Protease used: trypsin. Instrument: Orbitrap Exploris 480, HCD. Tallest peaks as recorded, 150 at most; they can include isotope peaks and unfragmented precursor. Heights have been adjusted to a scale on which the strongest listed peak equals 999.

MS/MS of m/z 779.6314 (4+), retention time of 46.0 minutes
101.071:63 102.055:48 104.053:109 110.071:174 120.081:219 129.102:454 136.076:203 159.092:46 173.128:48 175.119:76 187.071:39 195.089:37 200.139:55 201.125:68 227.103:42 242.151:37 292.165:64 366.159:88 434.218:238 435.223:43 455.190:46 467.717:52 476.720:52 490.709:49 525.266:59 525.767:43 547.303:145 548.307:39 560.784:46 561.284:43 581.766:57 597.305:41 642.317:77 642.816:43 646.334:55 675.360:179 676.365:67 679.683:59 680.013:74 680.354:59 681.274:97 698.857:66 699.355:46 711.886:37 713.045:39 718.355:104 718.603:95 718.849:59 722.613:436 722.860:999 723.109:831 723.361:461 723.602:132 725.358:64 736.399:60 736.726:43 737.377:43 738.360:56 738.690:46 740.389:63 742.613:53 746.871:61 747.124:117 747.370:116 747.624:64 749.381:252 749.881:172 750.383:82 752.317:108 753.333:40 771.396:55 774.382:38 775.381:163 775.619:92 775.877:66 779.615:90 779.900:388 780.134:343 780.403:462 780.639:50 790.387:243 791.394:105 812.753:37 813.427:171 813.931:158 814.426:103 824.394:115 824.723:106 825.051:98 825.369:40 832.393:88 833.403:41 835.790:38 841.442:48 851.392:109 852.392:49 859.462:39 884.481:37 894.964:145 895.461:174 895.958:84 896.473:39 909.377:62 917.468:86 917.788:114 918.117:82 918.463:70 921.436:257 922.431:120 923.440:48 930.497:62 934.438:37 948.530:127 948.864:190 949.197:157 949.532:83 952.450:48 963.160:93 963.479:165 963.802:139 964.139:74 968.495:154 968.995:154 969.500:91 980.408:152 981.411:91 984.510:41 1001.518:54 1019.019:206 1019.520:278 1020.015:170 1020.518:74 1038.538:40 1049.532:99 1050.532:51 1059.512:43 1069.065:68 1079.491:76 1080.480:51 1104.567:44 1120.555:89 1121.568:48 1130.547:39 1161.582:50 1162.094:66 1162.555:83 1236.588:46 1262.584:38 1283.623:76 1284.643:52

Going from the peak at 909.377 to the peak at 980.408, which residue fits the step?
The two peaks differ by 71.031; this matches alanine (A), residue mass 71.037.

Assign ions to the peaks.
101.071 [Imm-Q], 102.055 [Imm-E], 104.053 [Imm-M], 110.071 [Imm-H], 120.081 [Imm-F], 136.076 [Imm-Y], 173.128 [internal VT-CO], 175.119 [y1], 187.071 [internal GE], 195.089 [internal HG], 200.139 [internal AK], 201.125 [internal VT], 242.151 [internal QL], 292.165 [internal YK], 366.159 [b3], 434.218 [y4], 435.223 [y4 13C], 455.190 [b8^2], 490.709 [b9^2], 525.266 [y9^2], 525.767 [y9^2 13C], 547.303 [y5], 548.307 [y5 13C], 560.784 [y10^2], 561.284 [y10^2 13C], 581.766 [b11-H2O^2], 642.317 [y11^2], 642.816 [y11^2 13C], 675.360 [y6], 676.365 [y6 13C], 679.683 [y17^3], 680.013 [y17^3 13C], 680.354 [y17^3 13C2], 681.274 [b6], 698.857 [y12^2], 699.355 [y12^2 13C], 722.613 [y25^4], 722.860 [y25^4 13C], 723.109 [y25^4 13C2], 723.361 [y25^4 13C3], 746.871 [y26^4], 747.124 [y26^4 13C], 747.370 [y26^4 13C2], 747.624 [y26^4 13C3], 749.381 [y13^2], 749.881 [y13^2 13C], 750.383 [y13^2 13C2], 775.381 [precursor-NH3^4], 790.387 [y7], 791.394 [y7 13C], 813.427 [y14^2], 813.931 [y14^2 13C], 814.426 [y14^2 13C2], 851.392 [b15-H2O^2], 894.964 [y15^2], 895.461 [y15^2 13C], 895.958 [y15^2 13C2], 909.377 [b8], 917.468 [y24^3], 921.436 [y8], 968.495 [y16^2], 968.995 [y16^2 13C], 969.500 [y16^2 13C2], 980.408 [b9], 981.411 [b9 13C], 1019.019 [y17^2], 1019.520 [y17^2 13C], 1020.015 [y17^2 13C2], 1020.518 [y17^2 13C3], 1049.532 [y9], 1050.532 [y9 13C], 1079.491 [b10], 1120.555 [y10], 1121.568 [y10 13C], 1161.582 [y20^2], 1162.094 [y20^2 13C], 1283.623 [y11]

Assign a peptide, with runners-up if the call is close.
MPHGEELDAVTFYKTLYAKMDQLGMAR (confidence 99%)